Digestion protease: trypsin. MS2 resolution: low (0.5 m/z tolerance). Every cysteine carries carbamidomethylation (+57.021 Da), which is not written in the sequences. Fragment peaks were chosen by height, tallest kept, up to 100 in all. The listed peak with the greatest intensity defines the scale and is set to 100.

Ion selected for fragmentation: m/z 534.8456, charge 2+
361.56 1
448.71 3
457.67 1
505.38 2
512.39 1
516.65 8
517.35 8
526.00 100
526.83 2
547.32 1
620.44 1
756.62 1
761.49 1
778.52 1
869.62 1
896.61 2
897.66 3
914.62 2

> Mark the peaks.
  505.38 y(4)
  778.52 b(7)
  914.62 b(8)
  896.61 b(8)-H2O
  897.66 b(8)-NH3
  526.00 precursor-H2O^2

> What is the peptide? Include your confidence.
  QAIK[Label:13C(6)15N(2)]DTIK[Label:13C(6)15N(2)]K[Label:13C(6)15N(2)] | 99%

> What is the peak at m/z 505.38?
At m/z 505.38 the ion is y(4), which denotes the last 4 residues (TIKK), charge 1+.